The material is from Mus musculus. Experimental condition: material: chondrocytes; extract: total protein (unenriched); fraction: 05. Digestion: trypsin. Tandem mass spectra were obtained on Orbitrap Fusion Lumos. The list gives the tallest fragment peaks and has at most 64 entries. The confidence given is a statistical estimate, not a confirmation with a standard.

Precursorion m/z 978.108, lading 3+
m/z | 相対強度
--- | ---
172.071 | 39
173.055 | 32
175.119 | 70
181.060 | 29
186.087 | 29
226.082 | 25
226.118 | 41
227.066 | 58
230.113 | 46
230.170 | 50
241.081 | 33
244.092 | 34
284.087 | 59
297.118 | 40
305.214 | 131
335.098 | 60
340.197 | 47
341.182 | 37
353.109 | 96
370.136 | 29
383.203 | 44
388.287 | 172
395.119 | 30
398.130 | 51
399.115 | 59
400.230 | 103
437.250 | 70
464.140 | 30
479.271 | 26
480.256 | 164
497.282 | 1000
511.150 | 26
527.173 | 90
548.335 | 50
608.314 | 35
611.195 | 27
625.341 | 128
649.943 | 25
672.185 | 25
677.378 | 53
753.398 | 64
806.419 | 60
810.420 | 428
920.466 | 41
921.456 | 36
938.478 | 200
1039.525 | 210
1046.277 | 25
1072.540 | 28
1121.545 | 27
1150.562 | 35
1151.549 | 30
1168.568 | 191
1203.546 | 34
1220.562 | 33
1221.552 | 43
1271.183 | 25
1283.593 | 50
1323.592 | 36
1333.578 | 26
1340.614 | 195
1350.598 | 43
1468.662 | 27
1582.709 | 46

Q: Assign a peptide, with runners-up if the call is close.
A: EDGNEEDK[TMTpro]ENQGDETQGQQPPQR
Posterior probability: 99%

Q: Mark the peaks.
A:
175.12,y1
400.23,y3
497.28,y4
625.34,y5
753.40,y6
810.42,y7
938.48,y8
1039.53,y9
1168.57,y10
1283.59,y11
1340.61,y12
1468.66,y13
1582.71,y14
1072.54,y16 2+
1221.55,b8
1350.60,b9
383.20,y3-NH3
479.27,y4-H2O
480.26,y4-NH3
608.31,y5-NH3
921.46,y8-NH3
1150.56,y10-H2O
1151.55,y10-NH3
1323.59,y12-NH3
227.07,b2-H2O
284.09,b3-H2O
398.13,b4-H2O
399.12,b4-NH3
527.17,b5-H2O
1203.55,b8-H2O
1333.58,b9-NH3
172.07,int(GN)
173.06,int(DG)
186.09,int(QG)
226.08,int(NE-H2O)
226.12,int(QP)
230.11,int(TQ)
244.09,int(NE)
548.34,int(DK[TMTpro])
677.38,int(EDK[TMTpro])
806.42,int(EEDK[TMTpro])
305.21,intact tag